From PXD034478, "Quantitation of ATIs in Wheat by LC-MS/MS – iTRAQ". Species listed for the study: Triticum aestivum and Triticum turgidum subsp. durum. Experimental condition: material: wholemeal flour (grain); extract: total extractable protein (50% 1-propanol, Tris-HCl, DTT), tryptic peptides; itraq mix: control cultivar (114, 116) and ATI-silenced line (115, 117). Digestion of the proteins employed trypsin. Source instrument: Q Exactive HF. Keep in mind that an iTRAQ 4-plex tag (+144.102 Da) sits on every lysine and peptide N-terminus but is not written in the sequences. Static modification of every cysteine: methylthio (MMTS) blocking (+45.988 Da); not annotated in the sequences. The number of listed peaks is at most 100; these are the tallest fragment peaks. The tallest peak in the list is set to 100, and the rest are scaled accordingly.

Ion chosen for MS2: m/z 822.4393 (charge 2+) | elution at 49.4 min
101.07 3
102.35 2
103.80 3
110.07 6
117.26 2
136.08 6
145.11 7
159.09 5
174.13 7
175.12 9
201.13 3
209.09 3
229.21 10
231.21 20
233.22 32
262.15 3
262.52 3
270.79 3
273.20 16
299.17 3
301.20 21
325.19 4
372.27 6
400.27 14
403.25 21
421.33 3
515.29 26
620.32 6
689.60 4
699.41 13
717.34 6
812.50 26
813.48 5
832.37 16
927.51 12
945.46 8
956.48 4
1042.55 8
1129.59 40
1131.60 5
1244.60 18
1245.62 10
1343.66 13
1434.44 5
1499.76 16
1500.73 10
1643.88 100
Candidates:
1. GVVDSDDLPLNISR (prob. 0.99)
Mods: only the fixed ones | Calculated monoisotopic mass: 1642.8648 Da | Measured neutral mass: 1642.864 Da | Order not fixed by the main ion series: G1-V2, P9-I12
Peaks accounted for:
mz,ion
145.11,intact tag
174.13,a1+
175.12,y1+
262.15,y2+
273.20,a2+
301.20,b2+
325.19,internal PLN
372.27,a3+
400.27,b3+
515.29,b4+
699.41,y6+
717.34,b6+
812.50,y7+
832.37,b7+
927.51,y8+
945.46,b8+
1042.55,y9+
1129.59,y10+
1244.60,y11+
1343.66,y12+